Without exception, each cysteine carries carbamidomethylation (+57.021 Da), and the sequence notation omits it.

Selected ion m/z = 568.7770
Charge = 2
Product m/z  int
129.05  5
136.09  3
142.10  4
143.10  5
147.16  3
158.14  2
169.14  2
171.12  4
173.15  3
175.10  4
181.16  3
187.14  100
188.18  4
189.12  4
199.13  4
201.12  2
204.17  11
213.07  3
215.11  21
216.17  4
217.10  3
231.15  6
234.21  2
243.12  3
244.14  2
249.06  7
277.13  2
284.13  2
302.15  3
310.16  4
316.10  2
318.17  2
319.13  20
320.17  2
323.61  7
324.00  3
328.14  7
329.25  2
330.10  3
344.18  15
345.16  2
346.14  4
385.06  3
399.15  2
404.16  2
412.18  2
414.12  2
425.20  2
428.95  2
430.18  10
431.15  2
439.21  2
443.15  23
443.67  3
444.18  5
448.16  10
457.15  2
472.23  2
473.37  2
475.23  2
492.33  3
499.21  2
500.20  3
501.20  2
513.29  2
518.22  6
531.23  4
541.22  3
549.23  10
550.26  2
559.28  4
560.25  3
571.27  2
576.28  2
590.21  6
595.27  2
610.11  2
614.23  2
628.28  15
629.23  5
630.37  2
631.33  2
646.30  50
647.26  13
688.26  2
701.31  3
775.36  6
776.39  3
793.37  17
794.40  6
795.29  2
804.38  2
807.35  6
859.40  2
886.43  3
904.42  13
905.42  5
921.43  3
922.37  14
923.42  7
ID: TIEFPTEN[Deamidated]GK - 0.98
Mods: deamidation on N8
Elemental formula: C50H77N11O19
Calculated mass: 1135.5397 Da
Precursor error: -0.2 ppm
Share of listed intensity explained: 58%
Cleavages seen: 8 of 9
From protein: Peptidase S9, prolyl oligopeptidase active site region (Tery_1371, Q115Z2)
Residues: 374-383
Neutral mass: 1135.539 Da
Peak annotations: y1+ 147.16, y2+ 204.17, y3+ 319.13, y4+ 448.16, y5+ 549.23, y6+ 646.30, y7+ 793.37, y8+ 922.37, b2+ 215.11, b3+ 344.18, y1-H2O+ 129.05, y3-NH3+ 302.15, y4-H2O+ 430.18, y5-H2O+ 531.23, y6-H2O+ 628.28, y7-H2O+ 775.36, y8-H2O+ 904.42, a2+ 187.14, a3+ 316.10, y5+ isotope 550.26, y6+ isotope 647.26, y7+ isotope 794.40, y8+ isotope 923.42

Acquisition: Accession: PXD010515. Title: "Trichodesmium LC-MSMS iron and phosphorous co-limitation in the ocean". Origin (species): Trichodesmium erythraeum IMS101. Sample conditions: strain: IMS101. The protease here was trypsin. MS used: Orbitrap Fusion. Fragment tolerance: 0.5 m/z.